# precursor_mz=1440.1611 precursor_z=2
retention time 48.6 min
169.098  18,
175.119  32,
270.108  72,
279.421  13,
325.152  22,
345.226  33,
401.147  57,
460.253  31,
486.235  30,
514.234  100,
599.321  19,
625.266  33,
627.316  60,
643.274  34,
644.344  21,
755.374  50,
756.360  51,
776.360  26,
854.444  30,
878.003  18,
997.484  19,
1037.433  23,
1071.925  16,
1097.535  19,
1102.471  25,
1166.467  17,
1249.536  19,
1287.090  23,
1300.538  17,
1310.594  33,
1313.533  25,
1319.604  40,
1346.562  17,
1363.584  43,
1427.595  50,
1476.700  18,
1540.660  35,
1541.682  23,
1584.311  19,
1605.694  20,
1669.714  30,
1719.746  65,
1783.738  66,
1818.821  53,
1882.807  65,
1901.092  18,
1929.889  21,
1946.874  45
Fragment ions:
514.23  int. PGDML
270.11  int. PGD
1783.74  y15
1882.81  y16
627.32  int. PGDMLL
401.15  int. PGDM
1818.82  y16-CH4SO
756.36  b7
1427.60  y12
1946.87  y17-CH4SO
1363.58  y12-CH4SO
1540.66  y13
643.27  b6
1310.59  y23-NH3++
625.27  b6-H2O
345.23  y3
175.12  y1
460.25  y4
1669.71  y14
776.36  y7
1102.47  y10-CH4SO
1313.53  y11
1037.43  y9
997.48  b9
1166.47  y10
Rank 1: IEPGDMLLQVNEINFENM(+15.99)SNDDAVR, probability 99%
Mods: oxidation on M18; Formula: C120H191N33O45S2; Theoretical neutral mass: 2878.3113 Da; Precursor error: -1.3 ppm; Cleavages seen: 14 of 24; Protein: Segment polarity protein dishevelled homolog DVL-3 (DVL3, Q92997); Residues: 293-317; Protein's organism: Homo sapiens; Neutral mass: 2878.308 Da

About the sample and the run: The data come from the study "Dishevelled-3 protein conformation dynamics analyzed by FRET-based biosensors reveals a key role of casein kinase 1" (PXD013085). The sample was taken from Homo sapiens. The study examines how casein kinase 1 epsilon (CK1ε) controls the conformation of Dishevelled-3 (DVL3) in the Wnt pathway. For mass spectrometry, FLAG-DVL3 was overexpressed in HEK293 cells with or without the studied kinase, immunoprecipitated and gel-separated, and the DVL3 band was analysed for protein identification and phosphosites. Sample conditions: strain: HEK293; material: immunoprecipitated FLAG-DVL3 gel band from cells; genotype: FLAG-DVL3 overexpression; extract: TiO2 phosphopeptide enrichment; method: nanoLC-MS/MS DDA HCD, 65 min gradient. Digestion enzyme: trypsin. Note that fragmentation was by HCD.